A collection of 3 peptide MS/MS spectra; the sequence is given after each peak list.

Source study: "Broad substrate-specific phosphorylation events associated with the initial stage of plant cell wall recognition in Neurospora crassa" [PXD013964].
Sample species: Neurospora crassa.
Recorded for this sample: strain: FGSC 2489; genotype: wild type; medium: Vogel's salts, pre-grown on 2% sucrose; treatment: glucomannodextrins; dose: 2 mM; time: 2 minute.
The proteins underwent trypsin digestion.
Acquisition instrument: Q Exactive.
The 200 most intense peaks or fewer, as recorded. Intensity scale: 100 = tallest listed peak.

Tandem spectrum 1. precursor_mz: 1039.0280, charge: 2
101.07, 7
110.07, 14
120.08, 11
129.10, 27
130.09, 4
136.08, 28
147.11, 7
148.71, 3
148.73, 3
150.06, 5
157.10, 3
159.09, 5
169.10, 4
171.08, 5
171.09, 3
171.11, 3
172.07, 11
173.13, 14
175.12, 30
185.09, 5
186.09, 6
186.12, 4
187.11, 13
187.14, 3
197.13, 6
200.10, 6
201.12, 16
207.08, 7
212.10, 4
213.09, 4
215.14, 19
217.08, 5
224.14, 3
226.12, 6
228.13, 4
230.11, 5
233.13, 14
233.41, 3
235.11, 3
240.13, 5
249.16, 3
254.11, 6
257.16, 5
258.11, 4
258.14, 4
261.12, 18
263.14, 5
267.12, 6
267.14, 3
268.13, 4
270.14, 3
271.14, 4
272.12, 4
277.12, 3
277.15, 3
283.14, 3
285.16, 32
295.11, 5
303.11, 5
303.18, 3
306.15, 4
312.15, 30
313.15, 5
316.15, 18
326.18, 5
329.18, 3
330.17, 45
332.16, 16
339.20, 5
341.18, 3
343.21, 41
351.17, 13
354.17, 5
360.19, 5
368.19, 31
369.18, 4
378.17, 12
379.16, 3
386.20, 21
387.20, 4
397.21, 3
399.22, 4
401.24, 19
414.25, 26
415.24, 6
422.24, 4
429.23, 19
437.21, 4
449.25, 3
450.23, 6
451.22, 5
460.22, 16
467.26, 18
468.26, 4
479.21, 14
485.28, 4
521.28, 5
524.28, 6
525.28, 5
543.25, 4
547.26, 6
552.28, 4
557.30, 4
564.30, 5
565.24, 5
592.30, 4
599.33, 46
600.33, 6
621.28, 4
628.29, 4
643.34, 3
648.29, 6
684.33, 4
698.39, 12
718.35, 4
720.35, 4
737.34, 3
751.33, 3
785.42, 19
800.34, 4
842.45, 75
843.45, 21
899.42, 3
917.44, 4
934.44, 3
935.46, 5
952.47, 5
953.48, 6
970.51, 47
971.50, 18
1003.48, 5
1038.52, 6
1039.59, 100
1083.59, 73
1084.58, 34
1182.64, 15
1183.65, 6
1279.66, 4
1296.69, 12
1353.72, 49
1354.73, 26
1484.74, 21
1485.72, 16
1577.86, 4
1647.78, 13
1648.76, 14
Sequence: ITDVYMGNVLQGSVGQAPAR isolated at M+1 (prob. 0.99)
Mods: none
Elemental formula: C89H146N26O29S
Theoretical neutral mass: 2075.0470 Da
Bond coverage: 16 of 19
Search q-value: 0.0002
Peaks accounted for:
y9 842.45
y11 1083.59
y14 1353.72
y10 970.51
y6 599.33
b3 330.17
y3 343.21
internal-VGQ 285.16
internal-QAPA 368.19
y1 175.12
b3-18 312.15
Y immonium 136.08
internal-VG-28 129.10
y14 iso1 1354.73
y4 414.25
y15 1484.74
y9 iso1 843.45
internal-LQGS 386.20
b2 215.14
a4 401.24
b4 429.23
y8 785.42
internal-TDV 316.15
y10 iso1 971.50
y12 1182.64
internal-TDVY 479.21
internal-SV 187.11
internal-DVY 378.17
y13 1296.69
y7 698.39
internal-GN 172.07
Q immonium 101.07
internal-QA 200.10
y6 iso1 600.33
y12 iso1 1183.65
y10-17 953.48
internal-YM-28 267.12
internal-QG 186.09
b2-18 197.13
internal-VY 263.14
internal-APA 240.13
a5 564.30
y3-17 326.18
internal-TD 217.08
y5-17 525.28
internal-YM 295.11
b3-18 iso1 313.15
internal-MGN 303.11
b5 592.30
internal-GNV 271.14
y13-17 1279.66
internal-AP 169.10
internal-VG 157.10
y4-17 397.21
a2 187.14

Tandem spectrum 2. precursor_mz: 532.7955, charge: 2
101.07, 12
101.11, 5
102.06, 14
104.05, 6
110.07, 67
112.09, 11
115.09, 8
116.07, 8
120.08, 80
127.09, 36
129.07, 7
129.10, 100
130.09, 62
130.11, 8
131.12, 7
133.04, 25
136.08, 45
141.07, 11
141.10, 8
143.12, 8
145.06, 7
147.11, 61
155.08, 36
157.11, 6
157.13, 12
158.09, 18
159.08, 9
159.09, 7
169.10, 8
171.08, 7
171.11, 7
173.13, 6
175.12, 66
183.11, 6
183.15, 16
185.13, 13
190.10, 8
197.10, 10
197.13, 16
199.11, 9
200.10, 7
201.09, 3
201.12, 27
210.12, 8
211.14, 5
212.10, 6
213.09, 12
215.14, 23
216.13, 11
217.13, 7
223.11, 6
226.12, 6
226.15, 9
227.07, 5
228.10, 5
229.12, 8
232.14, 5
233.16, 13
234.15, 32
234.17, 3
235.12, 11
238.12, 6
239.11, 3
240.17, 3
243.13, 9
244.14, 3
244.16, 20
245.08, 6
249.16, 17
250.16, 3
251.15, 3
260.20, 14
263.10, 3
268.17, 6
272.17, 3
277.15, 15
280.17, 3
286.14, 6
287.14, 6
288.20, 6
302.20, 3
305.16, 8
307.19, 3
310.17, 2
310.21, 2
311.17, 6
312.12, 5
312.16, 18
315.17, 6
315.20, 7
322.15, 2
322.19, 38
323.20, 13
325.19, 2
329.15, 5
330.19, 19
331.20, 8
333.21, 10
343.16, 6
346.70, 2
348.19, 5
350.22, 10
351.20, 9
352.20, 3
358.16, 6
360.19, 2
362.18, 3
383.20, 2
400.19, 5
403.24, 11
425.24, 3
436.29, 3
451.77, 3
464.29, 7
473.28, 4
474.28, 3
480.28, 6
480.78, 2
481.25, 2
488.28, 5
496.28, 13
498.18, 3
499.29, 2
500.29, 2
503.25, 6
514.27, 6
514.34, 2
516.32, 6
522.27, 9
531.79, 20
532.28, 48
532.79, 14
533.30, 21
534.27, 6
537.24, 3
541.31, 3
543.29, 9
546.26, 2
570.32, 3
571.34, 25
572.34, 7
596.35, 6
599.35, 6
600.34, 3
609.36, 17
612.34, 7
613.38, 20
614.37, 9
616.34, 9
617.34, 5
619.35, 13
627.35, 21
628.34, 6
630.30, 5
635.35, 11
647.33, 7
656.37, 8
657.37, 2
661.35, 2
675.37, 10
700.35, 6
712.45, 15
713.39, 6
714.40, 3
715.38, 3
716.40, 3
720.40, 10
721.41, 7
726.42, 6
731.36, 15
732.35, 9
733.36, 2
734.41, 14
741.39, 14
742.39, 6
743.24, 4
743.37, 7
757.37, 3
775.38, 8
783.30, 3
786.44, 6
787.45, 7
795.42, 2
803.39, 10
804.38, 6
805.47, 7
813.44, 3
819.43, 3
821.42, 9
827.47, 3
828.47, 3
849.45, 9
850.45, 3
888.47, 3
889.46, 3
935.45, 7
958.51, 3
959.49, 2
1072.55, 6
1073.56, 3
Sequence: GRDVIAEFR isolated at M+2 (prob. 0.99)
Mods: none
Elemental formula: C46H75N15O14
Theoretical neutral mass: 1061.5618 Da
Bond coverage: 7 of 8
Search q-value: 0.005
Peaks accounted for:
F immonium 120.08
y1 175.12
y2 322.19
precursor^2+ 531.79
y1-17 158.09
E immonium 102.06
y6 734.41
b7 741.39
y5 635.35
R-17 immonium 112.09
b2-17 197.10
y7 849.45
y4 522.27
y2-17 305.16
b6 612.34
a7 713.39
y1-18 157.11
b7 iso1 742.39
b3 329.15
b5 541.31
a7 iso1 714.40
y7 iso1 850.45

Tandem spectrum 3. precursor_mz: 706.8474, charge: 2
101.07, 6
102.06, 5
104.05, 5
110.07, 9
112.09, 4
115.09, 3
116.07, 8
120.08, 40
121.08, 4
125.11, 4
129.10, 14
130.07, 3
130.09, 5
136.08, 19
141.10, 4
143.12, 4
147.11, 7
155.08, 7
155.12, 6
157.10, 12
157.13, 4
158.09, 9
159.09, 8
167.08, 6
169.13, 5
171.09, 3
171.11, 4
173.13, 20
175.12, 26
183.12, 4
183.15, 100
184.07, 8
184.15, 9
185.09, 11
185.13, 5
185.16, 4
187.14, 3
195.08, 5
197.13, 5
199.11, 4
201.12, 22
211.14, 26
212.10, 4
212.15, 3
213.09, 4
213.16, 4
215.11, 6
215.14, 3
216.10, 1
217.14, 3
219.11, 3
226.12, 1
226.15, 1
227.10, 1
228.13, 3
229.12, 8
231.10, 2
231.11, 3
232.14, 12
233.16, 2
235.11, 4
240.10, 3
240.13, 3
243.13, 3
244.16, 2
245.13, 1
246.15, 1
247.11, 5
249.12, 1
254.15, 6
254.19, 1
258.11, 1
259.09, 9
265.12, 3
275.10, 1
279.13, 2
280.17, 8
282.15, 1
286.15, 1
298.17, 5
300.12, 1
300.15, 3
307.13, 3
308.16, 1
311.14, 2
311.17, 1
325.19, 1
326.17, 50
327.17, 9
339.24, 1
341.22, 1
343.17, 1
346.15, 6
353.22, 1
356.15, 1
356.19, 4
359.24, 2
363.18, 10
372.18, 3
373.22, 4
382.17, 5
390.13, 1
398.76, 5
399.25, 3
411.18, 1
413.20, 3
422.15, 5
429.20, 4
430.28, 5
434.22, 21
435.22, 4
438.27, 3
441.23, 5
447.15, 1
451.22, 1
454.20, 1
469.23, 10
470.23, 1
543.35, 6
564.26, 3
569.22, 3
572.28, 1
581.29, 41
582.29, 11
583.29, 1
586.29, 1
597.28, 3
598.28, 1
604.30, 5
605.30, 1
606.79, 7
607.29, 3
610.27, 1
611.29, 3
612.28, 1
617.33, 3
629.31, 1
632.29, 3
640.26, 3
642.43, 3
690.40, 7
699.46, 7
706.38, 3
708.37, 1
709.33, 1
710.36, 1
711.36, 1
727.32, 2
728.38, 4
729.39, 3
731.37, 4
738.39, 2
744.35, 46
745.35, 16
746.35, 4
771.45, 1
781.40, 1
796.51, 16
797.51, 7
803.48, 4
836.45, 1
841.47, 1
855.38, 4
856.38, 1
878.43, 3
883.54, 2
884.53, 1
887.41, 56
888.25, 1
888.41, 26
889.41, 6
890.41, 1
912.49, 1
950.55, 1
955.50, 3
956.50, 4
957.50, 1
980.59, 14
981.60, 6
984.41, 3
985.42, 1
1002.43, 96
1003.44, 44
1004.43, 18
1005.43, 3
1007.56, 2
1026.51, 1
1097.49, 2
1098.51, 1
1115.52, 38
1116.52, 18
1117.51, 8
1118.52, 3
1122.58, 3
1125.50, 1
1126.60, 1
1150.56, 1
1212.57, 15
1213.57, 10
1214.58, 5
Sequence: LSPLDE(me)YFAMGR (prob. 0.90)
Mods: methylation on E6
Elemental formula: C64H97N15O19S
Theoretical neutral mass: 1411.6806 Da
Precursor error: -0.2 ppm
Bond coverage: 10 of 11
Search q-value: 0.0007
Peaks accounted for:
internal-PL-28 183.15
y8 1002.43
y7 887.41
internal-PLD 326.17
y6 744.35
y8 iso1 1003.44
y5 581.29
F immonium 120.08
y9 1115.52
internal-PL 211.14
y1 175.12
y7 iso1 888.41
b2 201.12
y4 434.22
a2 173.13
Y immonium 136.08
y9 iso1 1116.52
y8 iso2 1004.43
y6 iso1 745.35
y10 1212.57
internal-SP-28 157.10
y2 232.14
internal-SP 185.09
y5 iso1 582.29
y3 363.18
y10 iso1 1213.57
internal-PLDE(me) 469.23
internal-DE(me) 259.09
internal-PL-28 iso1 184.15
internal-PLD iso1 327.17
y1-17 158.09
internal-LD 229.12
y9 iso2 1117.51
b3-18 280.17
y10^2+ 606.79
y7 iso2 889.41
y3-17 346.15
internal-SP-18 167.08
y2-17 215.11
internal-DE(me)Y 422.15
y10 iso2 1214.58
internal-YFA 382.17
M immonium 104.05
b3 298.17
b2-18 183.12
y4 iso1 435.22
R-17 immonium 112.09
F immonium iso1 121.08
y10^2+ iso1 607.29
internal-E(me)Y 307.13
y8 iso3 1005.43
internal-SPLD 413.20
internal-LDE(me) 372.18
internal-PLDE(me)Y 632.29
internal-DE(me)YF 569.22
internal-PL iso1 212.15
internal-FA 219.11
y5-17 564.26
y9 iso3 1118.52
internal-E(me)Y-28 279.13
internal-DE(me)-28 231.10
internal-YF 311.14
y6-17 727.32
y7 iso3 890.41
internal-PLDE(me) iso1 470.23
y5 iso2 583.29
internal-E(me)YF 454.20